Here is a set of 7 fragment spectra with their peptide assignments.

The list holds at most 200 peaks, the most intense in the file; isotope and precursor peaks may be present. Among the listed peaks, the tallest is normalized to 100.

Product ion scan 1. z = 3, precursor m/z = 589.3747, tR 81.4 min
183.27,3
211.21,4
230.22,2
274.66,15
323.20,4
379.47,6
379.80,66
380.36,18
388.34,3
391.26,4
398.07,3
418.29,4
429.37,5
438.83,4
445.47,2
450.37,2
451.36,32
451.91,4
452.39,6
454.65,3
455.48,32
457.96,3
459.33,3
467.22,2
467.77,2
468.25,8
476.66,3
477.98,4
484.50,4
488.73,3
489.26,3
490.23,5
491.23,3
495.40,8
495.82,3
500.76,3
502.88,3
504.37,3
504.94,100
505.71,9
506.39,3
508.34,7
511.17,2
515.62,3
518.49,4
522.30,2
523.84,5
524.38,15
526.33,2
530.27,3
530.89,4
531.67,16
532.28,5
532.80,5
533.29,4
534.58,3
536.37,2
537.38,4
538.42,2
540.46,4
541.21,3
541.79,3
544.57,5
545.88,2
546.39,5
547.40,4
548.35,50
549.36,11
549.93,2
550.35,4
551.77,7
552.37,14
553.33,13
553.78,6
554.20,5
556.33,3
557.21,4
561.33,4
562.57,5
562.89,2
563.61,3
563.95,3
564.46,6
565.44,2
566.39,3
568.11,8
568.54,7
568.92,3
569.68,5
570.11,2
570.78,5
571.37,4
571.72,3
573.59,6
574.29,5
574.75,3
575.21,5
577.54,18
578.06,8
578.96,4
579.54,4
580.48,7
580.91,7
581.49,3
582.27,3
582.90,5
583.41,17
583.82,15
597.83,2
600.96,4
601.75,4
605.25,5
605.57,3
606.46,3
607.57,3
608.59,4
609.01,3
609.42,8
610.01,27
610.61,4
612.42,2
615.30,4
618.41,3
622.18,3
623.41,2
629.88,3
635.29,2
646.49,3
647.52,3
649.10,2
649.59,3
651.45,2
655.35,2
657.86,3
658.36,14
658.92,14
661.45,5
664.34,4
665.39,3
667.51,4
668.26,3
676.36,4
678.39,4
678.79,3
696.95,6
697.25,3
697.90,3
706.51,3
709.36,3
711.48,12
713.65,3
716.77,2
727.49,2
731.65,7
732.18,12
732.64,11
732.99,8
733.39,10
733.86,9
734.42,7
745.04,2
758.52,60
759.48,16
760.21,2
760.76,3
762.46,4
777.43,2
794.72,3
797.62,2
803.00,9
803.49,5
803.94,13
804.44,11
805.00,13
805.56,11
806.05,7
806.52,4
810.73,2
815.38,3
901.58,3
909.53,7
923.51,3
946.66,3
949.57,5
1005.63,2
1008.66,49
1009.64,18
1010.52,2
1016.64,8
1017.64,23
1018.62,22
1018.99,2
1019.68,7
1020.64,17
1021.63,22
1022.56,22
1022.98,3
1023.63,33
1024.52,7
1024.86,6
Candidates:
#1 [TMTpro]-VTIYQVPLPK[TMTpro] 99%
PTMs: a TMTpro tag on the N-terminus and a TMTpro tag on K10
Chemical formula: C72[13C]14H142N14[15N]4O20
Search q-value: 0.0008
Species: Homo sapiens
Measured neutral mass: 1765.102 Da
Residues whose order the peaks leave open: V1-I3, Y4-Q5
Assignments:
y1 +K[TMTpro]: 451.36
y2 +P: 548.35
y2^2+: 274.66
y3 +L: 661.45
y4 +P: 758.52
y4^2+: 379.80
b3 +[TMTpro]-VTI: 618.41
b5 +YQ: 909.53
b5^2+: 455.48
b6 +V: 1008.66
b6^2+: 504.94
b8^2+ +PL: 610.01
b9^2+ +P: 658.36
precursor-H2O^3+: 583.41
y2 M+1: 549.36
y4 M+1: 759.48
b6 M+1: 1009.64

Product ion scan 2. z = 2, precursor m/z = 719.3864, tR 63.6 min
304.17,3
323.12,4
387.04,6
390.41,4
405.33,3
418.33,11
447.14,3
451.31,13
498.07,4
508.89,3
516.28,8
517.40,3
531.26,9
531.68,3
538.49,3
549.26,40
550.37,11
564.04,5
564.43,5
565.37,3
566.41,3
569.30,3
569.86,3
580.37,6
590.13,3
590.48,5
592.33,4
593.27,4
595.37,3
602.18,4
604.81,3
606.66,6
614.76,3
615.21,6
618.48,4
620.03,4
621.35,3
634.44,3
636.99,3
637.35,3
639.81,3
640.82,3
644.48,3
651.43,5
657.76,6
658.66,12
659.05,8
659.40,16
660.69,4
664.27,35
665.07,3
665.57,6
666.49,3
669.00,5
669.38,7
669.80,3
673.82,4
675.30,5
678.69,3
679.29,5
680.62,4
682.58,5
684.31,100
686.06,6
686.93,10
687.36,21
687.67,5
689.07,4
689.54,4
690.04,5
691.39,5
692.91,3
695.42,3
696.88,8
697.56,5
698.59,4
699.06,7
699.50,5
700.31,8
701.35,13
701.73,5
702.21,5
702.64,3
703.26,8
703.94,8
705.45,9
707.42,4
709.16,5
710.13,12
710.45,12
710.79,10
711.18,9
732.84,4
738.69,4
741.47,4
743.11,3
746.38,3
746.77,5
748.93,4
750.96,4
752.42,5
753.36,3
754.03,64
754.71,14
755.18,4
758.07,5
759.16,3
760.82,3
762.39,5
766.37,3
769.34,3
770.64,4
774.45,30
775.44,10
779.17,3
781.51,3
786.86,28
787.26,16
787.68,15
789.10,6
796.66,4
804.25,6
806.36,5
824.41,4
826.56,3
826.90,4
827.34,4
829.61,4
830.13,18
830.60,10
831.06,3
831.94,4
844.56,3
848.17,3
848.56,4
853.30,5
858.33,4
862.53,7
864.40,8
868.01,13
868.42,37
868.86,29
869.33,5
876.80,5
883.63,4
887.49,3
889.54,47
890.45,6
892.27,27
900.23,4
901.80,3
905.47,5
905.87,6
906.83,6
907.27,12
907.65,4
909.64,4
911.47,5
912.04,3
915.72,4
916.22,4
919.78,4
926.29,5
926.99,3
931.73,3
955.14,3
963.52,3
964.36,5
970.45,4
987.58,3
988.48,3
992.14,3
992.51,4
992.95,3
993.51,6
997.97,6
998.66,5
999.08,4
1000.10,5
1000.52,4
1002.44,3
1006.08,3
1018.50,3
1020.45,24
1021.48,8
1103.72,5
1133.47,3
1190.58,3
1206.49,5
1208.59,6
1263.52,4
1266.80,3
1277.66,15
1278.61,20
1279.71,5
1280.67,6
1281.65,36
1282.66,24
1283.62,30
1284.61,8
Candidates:
#1 [TMTpro]-ILQDDLTC[Carbamidomethyl]R 99%
PTMs: a TMTpro tag on the N-terminus and carbamidomethylation on C8
Chemical formula: C54[13C]7H105N15[15N]2O20S
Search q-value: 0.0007
Species: Homo sapiens
Measured neutral mass: 1436.758 Da
Residues whose order the peaks leave open: L6-R9
Assignments:
y4: 549.26
y5 +D: 664.27
y7 +QD: 907.27
y8 +L: 1020.45
b1 +[TMTpro]-I: 418.33
b3 +LQ: 659.40
b4 +D: 774.45
b5 +D: 889.54
y4-H2O or b2: 531.26
precursor-H2O^2+: 710.45
y4 M+1: 550.37
b4 M+1: 775.44
b5 M+1: 890.45
y8 M+1: 1021.48

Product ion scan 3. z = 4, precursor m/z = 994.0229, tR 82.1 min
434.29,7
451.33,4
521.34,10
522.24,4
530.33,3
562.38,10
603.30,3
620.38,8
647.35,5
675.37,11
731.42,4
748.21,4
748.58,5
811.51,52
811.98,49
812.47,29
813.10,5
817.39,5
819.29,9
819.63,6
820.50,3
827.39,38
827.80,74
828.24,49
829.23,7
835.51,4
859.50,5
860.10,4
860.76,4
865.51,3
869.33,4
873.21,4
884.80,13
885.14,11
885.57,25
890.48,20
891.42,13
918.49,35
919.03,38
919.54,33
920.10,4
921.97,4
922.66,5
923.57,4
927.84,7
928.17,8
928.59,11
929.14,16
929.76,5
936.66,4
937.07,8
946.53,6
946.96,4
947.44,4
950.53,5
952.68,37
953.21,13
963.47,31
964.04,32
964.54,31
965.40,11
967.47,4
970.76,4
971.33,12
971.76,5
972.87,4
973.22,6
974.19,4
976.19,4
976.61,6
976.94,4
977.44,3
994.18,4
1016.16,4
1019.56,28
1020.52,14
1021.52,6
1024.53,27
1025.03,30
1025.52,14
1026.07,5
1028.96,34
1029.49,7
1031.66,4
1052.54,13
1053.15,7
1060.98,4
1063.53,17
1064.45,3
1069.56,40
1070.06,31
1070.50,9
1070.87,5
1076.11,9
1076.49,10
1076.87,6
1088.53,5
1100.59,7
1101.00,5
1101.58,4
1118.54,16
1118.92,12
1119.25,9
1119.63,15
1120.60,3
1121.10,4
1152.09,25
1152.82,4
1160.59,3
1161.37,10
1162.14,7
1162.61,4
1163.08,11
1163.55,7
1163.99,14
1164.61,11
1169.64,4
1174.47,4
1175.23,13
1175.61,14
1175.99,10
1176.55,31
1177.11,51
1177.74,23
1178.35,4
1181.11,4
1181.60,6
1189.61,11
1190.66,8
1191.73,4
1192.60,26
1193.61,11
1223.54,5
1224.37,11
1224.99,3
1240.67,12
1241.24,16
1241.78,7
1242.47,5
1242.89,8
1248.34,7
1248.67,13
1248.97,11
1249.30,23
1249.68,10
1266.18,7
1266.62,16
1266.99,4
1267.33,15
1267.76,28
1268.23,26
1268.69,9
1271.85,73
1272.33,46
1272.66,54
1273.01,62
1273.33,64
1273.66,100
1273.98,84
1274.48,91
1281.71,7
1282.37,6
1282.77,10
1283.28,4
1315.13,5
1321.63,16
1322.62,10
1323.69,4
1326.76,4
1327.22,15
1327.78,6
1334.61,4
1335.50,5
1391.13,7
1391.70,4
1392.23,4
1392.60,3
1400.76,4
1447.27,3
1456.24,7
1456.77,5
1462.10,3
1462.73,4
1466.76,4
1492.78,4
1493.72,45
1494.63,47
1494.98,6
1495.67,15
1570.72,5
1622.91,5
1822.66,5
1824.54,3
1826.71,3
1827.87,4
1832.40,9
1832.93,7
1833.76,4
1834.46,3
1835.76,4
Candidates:
#1 [TMTpro]-EQIC[Carbamidomethyl]EVEEGDK[TMTpro]PDVDK[TMTpro]AVEAAQVAFQR 99%
PTMs: a TMTpro tag on the N-terminus, carbamidomethylation on C4, a TMTpro tag on K11 and a TMTpro tag on K16
Chemical formula: C153[13C]21H281N39[15N]6O57S
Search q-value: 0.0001
Species: Homo sapiens
Measured neutral mass: 3972.062 Da
Residues whose order the peaks leave open: E5-V6, G9-D10, P12-D13, A24-Q26
Assignments:
y4: 521.34
y5 +V: 620.38
y7 +AQ: 819.29
y8 +A: 890.48
y9 +E: 1019.56
y10 +V: 1118.54
y11 +A: 1189.61
y12^2+ +K[TMTpro]: 811.51
y14^2+ +VD: 918.49
y16^2+ +PD: 1025.03
y17^2+ +K[TMTpro]: 1240.67
y17^3+: 827.80
y19^2+ +GD: 1327.22
y19^3+: 885.14
b1 +[TMTpro]-E: 434.29
b2 +Q: 562.38
b3 +I: 675.37
b4 +C[Carbamidomethyl]: 835.51
b6 +EV: 1063.53
b7 +E: 1192.60
b8 +E: 1321.63
b10 +GD: 1493.72
b11^2+ +K[TMTpro]: 963.47
b13^2+ +PD: 1069.56
b14^2+ +V: 1119.25
b15^2+ +D: 1176.55
b16^3+ +K[TMTpro]: 929.14
b17^3+ +A: 952.68
b19^3+ +VE: 1028.96
b20^3+ +A: 1052.54
b21^3+ +A: 1076.11
b26^3+: 1267.33
a7: 1164.61
b7-NH3 or b24^3+: 1175.61
y4 M+1: 522.24
y8 M+1: 891.42
y9 M+1: 1020.52
b6 M+1: 1064.45
y11 M+1: 1190.66
b7 M+1: 1193.61
b8 M+1: 1322.62
b10 M+1: 1494.63

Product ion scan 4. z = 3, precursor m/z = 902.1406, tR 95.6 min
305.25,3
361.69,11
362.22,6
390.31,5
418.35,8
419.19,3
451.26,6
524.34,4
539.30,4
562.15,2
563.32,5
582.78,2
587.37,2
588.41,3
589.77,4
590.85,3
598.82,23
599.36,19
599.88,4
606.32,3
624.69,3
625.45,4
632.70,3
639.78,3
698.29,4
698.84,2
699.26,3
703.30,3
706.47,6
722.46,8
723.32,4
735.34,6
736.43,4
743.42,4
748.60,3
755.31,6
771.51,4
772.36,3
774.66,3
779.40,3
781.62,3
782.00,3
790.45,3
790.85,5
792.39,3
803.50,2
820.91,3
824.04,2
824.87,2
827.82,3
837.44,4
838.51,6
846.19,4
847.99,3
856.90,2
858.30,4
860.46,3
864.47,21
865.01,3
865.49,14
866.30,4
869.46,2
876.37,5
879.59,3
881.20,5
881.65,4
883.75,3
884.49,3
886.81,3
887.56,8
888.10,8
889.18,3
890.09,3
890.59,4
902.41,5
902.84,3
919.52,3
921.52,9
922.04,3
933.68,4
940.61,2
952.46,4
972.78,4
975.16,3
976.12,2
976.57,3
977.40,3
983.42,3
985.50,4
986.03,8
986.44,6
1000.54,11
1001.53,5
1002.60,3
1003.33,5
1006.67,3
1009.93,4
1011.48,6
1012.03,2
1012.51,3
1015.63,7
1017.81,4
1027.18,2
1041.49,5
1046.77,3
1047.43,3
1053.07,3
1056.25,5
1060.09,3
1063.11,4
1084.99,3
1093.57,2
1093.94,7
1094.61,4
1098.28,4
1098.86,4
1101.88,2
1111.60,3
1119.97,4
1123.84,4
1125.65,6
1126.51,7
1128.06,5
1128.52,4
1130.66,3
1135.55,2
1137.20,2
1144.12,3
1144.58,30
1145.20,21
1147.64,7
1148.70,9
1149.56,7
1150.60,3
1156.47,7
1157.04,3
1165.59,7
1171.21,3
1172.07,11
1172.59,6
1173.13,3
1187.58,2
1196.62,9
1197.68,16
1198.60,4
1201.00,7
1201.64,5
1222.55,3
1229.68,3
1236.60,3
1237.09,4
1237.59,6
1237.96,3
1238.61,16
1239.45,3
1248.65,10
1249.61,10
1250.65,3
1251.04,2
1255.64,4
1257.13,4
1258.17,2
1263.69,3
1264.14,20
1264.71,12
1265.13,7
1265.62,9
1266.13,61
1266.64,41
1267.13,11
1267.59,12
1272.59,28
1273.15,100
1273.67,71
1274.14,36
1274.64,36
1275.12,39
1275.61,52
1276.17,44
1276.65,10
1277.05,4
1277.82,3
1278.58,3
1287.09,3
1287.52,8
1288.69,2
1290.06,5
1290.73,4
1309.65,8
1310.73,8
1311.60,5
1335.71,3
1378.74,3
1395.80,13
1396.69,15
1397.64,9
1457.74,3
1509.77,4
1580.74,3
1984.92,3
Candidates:
#1 [TMTpro]-LTSEEFNAIFTFYDK[TMTpro]DR 90%
PTMs: a TMTpro tag on the N-terminus and a TMTpro tag on K15
Chemical formula: C112[13C]14H188N24[15N]4O37
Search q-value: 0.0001
Species: Homo sapiens
Measured neutral mass: 2703.400 Da
Residues whose order the peaks leave open: T2-S3, K15-D16
Assignments:
y3 +K[TMTpro]DR: 722.46
y3^2+: 361.69
y4 +D: 837.44
y5 +Y: 1000.54
y6 +F: 1147.64
y7 +T: 1248.65
y8 +F: 1395.80
b1 +[TMTpro]-L: 418.35
b3 +TS: 606.32
b4 +E: 735.34
b5 +E: 864.47
b6 +F: 1011.48
b7 +N: 1125.65
b8 +A: 1196.62
b8^2+: 598.82
b9 +I: 1309.65
b16^2+: 1266.13
b1 M+1: 419.19
y3 M+1: 723.32
y5 M+1: 1001.53
y7 M+1: 1249.61
b9 M+1: 1310.73

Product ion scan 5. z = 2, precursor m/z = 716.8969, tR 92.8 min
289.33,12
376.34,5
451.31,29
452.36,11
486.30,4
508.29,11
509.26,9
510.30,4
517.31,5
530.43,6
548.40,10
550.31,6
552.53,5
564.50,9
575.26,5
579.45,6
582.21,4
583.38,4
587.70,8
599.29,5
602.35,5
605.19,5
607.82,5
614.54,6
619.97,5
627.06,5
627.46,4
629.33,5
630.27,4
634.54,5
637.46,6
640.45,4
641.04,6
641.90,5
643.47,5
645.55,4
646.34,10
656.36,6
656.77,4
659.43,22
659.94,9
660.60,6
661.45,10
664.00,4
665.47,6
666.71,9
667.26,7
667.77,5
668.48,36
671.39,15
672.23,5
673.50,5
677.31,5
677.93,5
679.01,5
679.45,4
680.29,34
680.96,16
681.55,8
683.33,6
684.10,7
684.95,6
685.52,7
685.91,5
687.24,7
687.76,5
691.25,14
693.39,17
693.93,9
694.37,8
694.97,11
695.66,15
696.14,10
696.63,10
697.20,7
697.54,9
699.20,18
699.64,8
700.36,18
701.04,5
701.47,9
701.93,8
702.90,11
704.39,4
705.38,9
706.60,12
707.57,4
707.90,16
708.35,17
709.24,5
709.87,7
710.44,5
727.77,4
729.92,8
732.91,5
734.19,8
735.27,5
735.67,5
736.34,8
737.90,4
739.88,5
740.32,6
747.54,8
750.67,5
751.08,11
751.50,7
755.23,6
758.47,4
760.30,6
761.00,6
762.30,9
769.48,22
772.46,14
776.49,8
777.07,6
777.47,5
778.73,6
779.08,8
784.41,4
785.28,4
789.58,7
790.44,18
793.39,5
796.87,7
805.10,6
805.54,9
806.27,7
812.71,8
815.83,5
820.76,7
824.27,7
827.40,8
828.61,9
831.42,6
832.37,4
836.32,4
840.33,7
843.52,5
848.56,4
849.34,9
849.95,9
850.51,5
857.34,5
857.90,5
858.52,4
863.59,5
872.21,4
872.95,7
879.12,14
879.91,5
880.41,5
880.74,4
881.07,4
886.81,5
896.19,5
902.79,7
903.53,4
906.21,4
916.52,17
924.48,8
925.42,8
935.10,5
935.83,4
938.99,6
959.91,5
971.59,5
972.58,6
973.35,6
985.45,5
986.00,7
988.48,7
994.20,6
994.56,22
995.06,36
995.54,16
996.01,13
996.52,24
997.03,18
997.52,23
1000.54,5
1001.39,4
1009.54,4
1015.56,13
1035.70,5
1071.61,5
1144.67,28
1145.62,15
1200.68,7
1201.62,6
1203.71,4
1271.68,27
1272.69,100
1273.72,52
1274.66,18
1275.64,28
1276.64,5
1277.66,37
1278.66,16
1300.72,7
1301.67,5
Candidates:
#1 [TMTpro]-GFFLFVEGGR 90%
PTMs: a TMTpro tag on the N-terminus
Chemical formula: C63[13C]7H102N14[15N]2O16
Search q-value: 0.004
Measured neutral mass: 1431.779 Da
Residues whose order the peaks leave open: G8-R10
Assignments:
y3 +GGR: 289.33
y5 +VE: 517.31
y8 +FLF: 924.48
y9 +F: 1071.61
b3 +[TMTpro]-GFF: 656.36
b4 +L: 769.48
b5 +F: 916.52
b6 +V: 1015.56
b7 +E: 1144.67
y6-H2O: 646.34
b4-H2O: 751.50
precursor-H2O^2+: 707.90
b7 M+1: 1145.62

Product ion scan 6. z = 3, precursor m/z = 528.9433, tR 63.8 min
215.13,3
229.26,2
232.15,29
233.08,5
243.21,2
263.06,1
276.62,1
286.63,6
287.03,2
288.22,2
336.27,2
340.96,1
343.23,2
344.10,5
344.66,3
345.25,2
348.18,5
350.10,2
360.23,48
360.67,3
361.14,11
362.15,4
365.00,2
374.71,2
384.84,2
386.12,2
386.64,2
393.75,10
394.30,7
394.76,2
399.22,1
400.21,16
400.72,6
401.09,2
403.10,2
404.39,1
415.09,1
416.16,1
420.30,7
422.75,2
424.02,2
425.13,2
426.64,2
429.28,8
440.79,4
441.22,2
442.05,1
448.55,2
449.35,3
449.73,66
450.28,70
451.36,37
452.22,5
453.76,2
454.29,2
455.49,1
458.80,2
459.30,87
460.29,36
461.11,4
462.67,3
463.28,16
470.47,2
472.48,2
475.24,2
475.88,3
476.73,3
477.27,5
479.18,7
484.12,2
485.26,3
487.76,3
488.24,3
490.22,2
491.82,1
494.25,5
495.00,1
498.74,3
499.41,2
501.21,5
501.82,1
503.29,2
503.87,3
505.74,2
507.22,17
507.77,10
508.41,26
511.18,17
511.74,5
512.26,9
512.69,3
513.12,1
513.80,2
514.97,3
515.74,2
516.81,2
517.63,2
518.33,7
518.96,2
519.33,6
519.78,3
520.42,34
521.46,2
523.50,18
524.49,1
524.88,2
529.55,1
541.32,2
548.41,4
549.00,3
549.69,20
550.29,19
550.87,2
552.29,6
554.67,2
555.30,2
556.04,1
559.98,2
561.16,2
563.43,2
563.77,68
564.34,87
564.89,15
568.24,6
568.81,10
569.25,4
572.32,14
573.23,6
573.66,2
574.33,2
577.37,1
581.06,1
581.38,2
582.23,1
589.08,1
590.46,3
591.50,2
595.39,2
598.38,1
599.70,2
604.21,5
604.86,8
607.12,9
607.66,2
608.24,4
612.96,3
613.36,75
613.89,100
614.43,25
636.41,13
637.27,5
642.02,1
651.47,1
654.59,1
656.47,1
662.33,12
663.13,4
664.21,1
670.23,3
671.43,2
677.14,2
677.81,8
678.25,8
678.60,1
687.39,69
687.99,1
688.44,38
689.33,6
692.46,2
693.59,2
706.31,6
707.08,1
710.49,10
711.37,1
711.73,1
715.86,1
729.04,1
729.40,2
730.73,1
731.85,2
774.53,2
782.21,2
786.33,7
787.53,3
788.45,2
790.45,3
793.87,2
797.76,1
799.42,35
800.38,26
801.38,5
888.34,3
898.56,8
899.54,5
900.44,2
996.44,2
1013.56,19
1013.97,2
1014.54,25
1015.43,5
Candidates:
#1 [TMTpro]-SEDYVDIVQGR 99%
PTMs: a TMTpro tag on the N-terminus
Chemical formula: C62[13C]7H110N16[15N]2O24
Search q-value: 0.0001
Species: Homo sapiens
Measured neutral mass: 1583.808 Da
Residues whose order the peaks leave open: S1-D3, G10-R11
Assignments:
y2 +GR: 232.15
y3 +Q: 360.23
y4 +V: 459.30
y5 +I: 572.32
y6 +D: 687.39
y7^2+ +V: 393.75
b3 +[TMTpro]-SED: 636.41
b4 +Y: 799.42
b4^2+: 400.21
b5 +V: 898.56
b5^2+: 449.73
b6 +D: 1013.56
b6^2+: 507.22
b7^2+ +I: 563.77
b8^2+ +V: 613.36
b2-H2O: 503.29
y4 M+1: 460.29
y5 M+1: 573.23
b3 M+1: 637.27
b5 M+1: 899.54

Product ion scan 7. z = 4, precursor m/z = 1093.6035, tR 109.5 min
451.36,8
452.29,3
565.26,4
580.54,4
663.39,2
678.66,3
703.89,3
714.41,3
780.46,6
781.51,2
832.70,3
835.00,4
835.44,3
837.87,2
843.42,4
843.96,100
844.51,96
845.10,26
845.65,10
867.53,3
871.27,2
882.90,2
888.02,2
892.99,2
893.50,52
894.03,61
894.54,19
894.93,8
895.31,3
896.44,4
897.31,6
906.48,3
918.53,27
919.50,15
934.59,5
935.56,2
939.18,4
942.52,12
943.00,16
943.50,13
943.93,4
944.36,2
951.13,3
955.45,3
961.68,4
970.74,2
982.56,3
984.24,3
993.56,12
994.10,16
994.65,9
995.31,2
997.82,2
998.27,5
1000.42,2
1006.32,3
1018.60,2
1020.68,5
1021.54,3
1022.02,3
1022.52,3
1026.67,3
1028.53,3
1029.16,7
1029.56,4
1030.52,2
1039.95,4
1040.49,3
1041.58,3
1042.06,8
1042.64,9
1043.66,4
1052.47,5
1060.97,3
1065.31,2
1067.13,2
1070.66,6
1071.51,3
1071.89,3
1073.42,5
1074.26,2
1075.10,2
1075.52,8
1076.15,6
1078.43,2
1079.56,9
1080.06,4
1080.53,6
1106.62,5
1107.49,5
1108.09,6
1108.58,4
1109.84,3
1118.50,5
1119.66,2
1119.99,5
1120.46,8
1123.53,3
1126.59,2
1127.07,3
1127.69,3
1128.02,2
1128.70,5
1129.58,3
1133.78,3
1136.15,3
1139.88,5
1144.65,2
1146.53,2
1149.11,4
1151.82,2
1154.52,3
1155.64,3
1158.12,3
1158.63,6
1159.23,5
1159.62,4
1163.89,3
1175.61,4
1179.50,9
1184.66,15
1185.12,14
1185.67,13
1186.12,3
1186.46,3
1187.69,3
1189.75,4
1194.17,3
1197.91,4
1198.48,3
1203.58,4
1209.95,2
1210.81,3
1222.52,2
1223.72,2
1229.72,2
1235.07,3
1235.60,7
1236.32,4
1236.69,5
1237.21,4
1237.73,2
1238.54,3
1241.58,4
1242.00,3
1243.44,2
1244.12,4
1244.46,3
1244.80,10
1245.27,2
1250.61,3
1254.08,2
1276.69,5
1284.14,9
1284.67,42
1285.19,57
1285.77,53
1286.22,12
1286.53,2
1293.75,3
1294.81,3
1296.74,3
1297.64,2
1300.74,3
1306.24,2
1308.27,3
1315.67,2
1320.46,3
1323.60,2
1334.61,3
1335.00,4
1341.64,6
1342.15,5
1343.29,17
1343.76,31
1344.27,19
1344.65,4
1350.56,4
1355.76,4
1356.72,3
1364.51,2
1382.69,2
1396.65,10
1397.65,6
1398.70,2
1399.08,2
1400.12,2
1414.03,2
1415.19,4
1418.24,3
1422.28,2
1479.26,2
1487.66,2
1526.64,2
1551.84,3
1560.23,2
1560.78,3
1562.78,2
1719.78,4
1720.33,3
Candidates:
#1 [TMTpro]-VGSAADIPINISETDLSLLTATVVPPSGREEPC[Carbamidomethyl]LLK[TMTpro] 90%
PTMs: a TMTpro tag on the N-terminus, carbamidomethylation on C33 and a TMTpro tag on K36
Chemical formula: C180[13C]14H326N44[15N]4O62S
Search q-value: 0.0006
Species: Homo sapiens
Measured neutral mass: 4370.385 Da
Residues whose order the peaks leave open: V1-I7, P8-I9, N10-I11, S12-L19, T20-A21, P25-E31, P32-L35
Assignments:
y1 +K[TMTpro]: 451.36
y5: 934.59
y12^2+: 843.96
y13^2+ +V: 893.50
y14^2+ +V: 943.00
y15^2+ +T: 993.56
y17^2+ +TA: 1079.56
b7: 918.53
b9 +PI: 1128.70
b11 +NI: 1355.76
b24^2+: 1343.29
b23-H2O^2+: 1285.19
b21-H2O^2+ or b21-NH3^2+: 1185.12
y1 M+1: 452.29
b7 M+1: 919.50
y5 M+1: 935.56
b9 M+1: 1129.58
b11 M+1: 1356.72

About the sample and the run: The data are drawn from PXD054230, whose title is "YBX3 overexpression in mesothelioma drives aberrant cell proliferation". Organism(s): Homo sapiens. Sample conditions: material: cultured cells; mixed conditions: mesothelioma patient-derived cell lines 7T, 8T, 13T and healthy primary control cells. Digestion of the proteins employed trypsin. Tandem mass spectra were obtained on Orbitrap Fusion Lumos by means of CID fragmentation. Fragments were measured at unit resolution, so match them within 0.5 m/z.